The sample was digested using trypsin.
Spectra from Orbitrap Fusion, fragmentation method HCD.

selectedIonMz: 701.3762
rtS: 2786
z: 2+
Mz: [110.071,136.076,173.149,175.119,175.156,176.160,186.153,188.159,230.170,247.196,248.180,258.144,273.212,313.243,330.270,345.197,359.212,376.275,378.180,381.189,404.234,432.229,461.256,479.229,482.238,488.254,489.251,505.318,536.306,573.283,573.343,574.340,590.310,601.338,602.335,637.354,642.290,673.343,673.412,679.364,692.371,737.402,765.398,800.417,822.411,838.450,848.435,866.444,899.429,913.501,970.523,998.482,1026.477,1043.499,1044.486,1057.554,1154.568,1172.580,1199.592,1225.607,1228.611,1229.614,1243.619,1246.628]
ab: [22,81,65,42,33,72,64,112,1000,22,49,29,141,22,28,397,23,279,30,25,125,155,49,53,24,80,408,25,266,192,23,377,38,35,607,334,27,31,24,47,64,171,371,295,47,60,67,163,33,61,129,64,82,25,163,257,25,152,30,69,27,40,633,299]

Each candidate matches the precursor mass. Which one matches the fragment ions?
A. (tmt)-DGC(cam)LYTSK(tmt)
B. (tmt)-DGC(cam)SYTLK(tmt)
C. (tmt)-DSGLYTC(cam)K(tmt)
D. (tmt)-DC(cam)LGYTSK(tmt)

The peptide is (tmt)-DSGLYTC(cam)K(tmt) (C). Tally of matched b and y ions: 4 for A, 4 for B, 14 for C and 4 for D.

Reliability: confident, 99%
Fragment assignments:
| m/z | ion |
|---|---|
| 230.170 | cleaved tag |
| 602.335 | b4 |
| 489.251 | b3 |
| 345.197 | b1 |
| 574.340 | a4 |
| 765.398 | b5 |
| 637.354 | y3 |
| 800.417 | y4 |
| 376.275 | y1 |
| 536.306 | y2 |
| 1057.554 | y7 |
| 737.402 | a5 |
| 866.444 | b6 |
| 432.229 | b2 |
| 970.523 | y6 |
| 404.234 | a2 |
| 1026.477 | b7 |
| 136.076 | Y immonium |
| 848.435 | b6-H2O |
| 692.371 | p-H2O^2 |
| 998.482 | a7 |
| 913.501 | y5 |
| 838.450 | a6 |
| 461.256 | a3 |
| 258.144 | internal-SGL |